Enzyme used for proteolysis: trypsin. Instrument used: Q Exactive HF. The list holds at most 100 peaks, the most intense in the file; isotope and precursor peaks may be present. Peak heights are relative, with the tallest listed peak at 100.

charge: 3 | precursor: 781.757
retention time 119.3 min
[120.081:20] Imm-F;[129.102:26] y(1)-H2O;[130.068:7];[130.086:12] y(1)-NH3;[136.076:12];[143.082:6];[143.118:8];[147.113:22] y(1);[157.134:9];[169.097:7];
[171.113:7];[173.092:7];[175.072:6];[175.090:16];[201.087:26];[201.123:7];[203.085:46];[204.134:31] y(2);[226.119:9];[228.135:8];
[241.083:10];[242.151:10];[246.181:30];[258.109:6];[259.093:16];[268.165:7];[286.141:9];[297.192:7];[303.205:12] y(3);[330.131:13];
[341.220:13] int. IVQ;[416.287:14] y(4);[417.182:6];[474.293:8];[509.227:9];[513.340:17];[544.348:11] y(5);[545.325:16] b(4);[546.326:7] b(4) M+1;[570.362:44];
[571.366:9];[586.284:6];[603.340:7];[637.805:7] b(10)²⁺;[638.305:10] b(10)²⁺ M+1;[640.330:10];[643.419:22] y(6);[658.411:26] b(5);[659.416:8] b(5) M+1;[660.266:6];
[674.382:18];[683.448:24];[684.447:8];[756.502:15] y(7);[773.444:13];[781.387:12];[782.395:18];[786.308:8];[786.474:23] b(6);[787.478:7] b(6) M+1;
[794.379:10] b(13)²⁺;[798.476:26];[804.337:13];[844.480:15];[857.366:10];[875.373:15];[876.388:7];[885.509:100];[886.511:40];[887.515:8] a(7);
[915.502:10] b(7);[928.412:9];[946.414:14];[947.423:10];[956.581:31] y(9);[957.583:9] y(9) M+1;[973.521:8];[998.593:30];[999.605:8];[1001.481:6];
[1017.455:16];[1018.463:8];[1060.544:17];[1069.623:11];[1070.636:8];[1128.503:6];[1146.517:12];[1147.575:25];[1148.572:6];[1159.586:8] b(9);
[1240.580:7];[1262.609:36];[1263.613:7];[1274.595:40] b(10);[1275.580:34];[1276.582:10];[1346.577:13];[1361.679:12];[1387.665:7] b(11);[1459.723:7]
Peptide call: FRQILQEEDDLAEIVQLVGK [99%]
Chemical formula: C104H171N27O34
Calculated monoisotopic mass: 2342.2482 Da
Intensity explained: 29%
Bond coverage: 14 of 19
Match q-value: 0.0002
Observed mass: 2342.249 Da
Stretches of unproven order: F1-I4, E8-D9, A12-E13